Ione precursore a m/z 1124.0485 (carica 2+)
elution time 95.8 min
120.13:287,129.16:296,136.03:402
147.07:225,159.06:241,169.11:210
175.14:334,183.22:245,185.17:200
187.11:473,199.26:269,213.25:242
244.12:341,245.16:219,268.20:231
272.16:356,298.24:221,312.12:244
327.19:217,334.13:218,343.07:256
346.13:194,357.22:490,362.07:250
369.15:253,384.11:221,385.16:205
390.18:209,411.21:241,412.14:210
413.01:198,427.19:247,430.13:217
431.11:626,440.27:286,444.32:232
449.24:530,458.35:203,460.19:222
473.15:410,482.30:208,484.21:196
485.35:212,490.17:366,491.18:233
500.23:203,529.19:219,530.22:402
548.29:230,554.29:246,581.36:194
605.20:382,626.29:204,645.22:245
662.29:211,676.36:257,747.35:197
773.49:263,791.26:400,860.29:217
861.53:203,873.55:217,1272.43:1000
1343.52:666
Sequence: SVFDVNEIAPVESLAGEW[Dioxidation]PR
Confidence in the match: probable, 90%
Close rivals: -
Elemental formula: C100H151N25O34
Theoretical neutral mass: 2246.0855 Da
Matched intensity: 42%
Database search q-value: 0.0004
Protein: Receptor-recognising protein Gp38 domain-containing protein (SPN3US_0155, G5DEP8)
Residues: 259-278
Measured neutral mass: 2246.082 Da
Order not shown by the fragments: S1-V2, P10-S13, G16-E17
Fragment matches:
- 175.14: y1
- 272.16: y2
- 490.17: y3
- 676.36: y5
- 747.35: y6
- 860.29: y7
- 1272.43: y11
- 1343.52: y12
- 187.11: b2
- 334.13: b3
- 449.24: b4
- 548.29: b5
- 662.29: b6
- 791.26: b7
- 169.11: b2-H2O
- 431.11: b4-H2O
- 530.22: b5-H2O
- 645.22: b6-NH3
- 773.49: b7-H2O
- 159.06: a2
- 120.13: immonium F

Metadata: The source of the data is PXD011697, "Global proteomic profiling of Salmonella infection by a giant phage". Origin (species): Salmonella phage SPN3US. The sample: material: cells; medium: M9CA medium with glucose. The protein sample was treated with trypsin for digestion. Run on Orbitrap Fusion Lumos. Fragment masses are of low resolution, good to about 0.5 m/z.